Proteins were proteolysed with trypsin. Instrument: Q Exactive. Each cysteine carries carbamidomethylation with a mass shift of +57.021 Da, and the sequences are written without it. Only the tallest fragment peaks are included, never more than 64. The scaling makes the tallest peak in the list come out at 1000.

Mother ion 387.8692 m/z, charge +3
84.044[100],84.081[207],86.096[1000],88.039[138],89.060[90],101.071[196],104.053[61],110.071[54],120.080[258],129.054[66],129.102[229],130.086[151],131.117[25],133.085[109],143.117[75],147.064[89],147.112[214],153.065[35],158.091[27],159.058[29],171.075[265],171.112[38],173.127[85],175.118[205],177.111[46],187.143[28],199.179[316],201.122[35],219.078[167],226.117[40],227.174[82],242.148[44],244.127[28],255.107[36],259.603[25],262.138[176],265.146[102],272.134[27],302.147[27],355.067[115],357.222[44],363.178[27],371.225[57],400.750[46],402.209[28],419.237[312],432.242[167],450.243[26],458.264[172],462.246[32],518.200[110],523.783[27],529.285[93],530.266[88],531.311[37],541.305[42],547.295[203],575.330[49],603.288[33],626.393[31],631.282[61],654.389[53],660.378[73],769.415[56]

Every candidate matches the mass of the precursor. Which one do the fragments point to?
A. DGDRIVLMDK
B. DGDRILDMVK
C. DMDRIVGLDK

C

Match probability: 0.99
Identified fragments: 147.11 y1 +K, 262.14 y2 +D, 432.24 y4 +GL, 531.31 y5 +V, 400.75 y7 2+ +RI, 458.26 y8 2+ +D, 523.78 y9 2+ +M, 518.20 b4, 259.60 b4 2+, 631.28 b5 +I, 129.10 y1-H2O, 130.09 y1-NH3, 244.13 y2-H2O, 88.04 a1, 219.08 a2, 603.29 a5, 84.08 immonium K-NH3, 86.10 immonium L/I, 104.05 immonium M